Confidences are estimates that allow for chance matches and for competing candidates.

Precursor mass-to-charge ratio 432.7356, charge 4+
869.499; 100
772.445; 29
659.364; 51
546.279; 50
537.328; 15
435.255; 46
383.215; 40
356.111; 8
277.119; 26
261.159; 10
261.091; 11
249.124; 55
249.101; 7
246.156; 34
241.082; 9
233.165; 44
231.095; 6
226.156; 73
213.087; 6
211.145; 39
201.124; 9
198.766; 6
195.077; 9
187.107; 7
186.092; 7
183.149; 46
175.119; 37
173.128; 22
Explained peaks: 175.12 y1 +R, 246.16 y2 +A, 383.22 y3 +H, 546.28 y4 +Y, 659.36 y5 +L, 772.45 y6 +L, 869.50 y7 +P, 435.26 y7²⁺, 261.16 b2 +IF, 233.17 a2, 183.15 int. PL-CO, 211.15 int. PL, 213.09 int. DP, 226.16 int. PK, 249.12 int. FE-CO, 277.12 int. FE
Proposed sequence: IFEEDPKPLLYHAR (99%)
Mods: none
Calculated monoisotopic mass: 1726.9043 Da
Error: +5.2 ppm
Explained intensity: 86%
Bonds covered: 8 of 13
Protein: Uncharacterized protein (THAPSDRAFT_36656, B8LBQ3)
Residues: 203-216
Neutral mass: 1726.913 Da

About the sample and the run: Log-phase biomass pooled from duplicate cultures; SDS/HEPES lysis, DTT/iodoacetamide, magnetic bead (SP3-like) cleanup, overnight trypsin digestion; reverse-phase LC-MS/MS on a Q Exactive, technical triplicate injections, spectral counting. Sample details: organism: Thalassiosira pseudonana; strain: CCMP1335; material: whole cells; treatment: cobalt added (no zinc); time: log phase; medium: EDTA-buffered trace metal seawater medium. The peptides result from digestion with trypsin. Analysis was carried out on Q Exactive.